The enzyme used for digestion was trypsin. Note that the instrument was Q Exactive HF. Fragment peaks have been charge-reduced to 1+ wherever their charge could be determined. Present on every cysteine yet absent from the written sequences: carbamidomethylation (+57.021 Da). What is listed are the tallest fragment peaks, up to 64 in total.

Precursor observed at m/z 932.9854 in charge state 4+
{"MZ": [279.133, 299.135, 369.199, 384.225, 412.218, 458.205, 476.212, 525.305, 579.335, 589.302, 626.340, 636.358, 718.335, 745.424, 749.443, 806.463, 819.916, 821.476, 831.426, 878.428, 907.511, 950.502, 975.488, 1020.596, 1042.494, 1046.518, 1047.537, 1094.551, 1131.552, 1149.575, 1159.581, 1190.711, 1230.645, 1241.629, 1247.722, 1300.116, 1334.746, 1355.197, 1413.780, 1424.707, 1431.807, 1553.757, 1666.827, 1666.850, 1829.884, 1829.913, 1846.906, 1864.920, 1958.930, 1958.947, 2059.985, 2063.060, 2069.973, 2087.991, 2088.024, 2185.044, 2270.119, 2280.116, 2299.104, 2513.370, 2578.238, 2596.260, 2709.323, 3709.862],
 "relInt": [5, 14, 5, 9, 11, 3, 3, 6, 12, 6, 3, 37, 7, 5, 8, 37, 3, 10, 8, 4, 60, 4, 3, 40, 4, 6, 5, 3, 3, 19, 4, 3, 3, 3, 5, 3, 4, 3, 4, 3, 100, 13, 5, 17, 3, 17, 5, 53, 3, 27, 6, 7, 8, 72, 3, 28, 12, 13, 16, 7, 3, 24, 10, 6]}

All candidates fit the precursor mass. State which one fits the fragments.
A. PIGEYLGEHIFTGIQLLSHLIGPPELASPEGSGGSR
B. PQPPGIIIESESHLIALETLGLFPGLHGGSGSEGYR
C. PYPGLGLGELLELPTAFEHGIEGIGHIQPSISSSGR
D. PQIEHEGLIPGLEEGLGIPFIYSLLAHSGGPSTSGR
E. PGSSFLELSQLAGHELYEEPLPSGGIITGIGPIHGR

Option E, PGSSFLELSQLAGHELYEEPLPSGGIITGIGPIHGR. Looking at matched b and y ions, we get 1 for A, 0 for B, 1 for C, 1 for D and 34 for E.

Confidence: 99%
Peak labels:
- y3, 369.199
- y5, 579.335
- y6, 636.358
- y7, 749.443
- y8, 806.463
- y9, 907.511
- y10, 1020.596
- y12, 1190.711
- y13, 1247.722
- y14, 1334.746
- y15, 1431.807
- y17++, 821.476
- y19++, 950.502
- y20, 2063.060
- y30+++, 1047.537
- b5, 476.212
- b6, 589.302
- b7, 718.335
- b8, 831.426
- b10, 1046.518
- b11, 1159.581
- b12, 1230.645
- b14, 1424.707
- b15, 1553.757
- b16, 1666.850
- b17, 1829.913
- b18, 1958.947
- b19, 2087.991
- b20, 2185.044
- b21++, 1149.575
- b23++, 1241.629
- b25, 2596.260
- b26, 2709.323
- b26++, 1355.197
- y15-H2O, 1413.780
- b5-H2O, 458.205
- b19-H2O, 2069.973
- b21-H2O, 2280.116
- b25-H2O, 2578.238
- a19, 2059.985
- int(PSGG), 299.135
- int(PSGGI), 412.218
- int(PSGGII), 525.305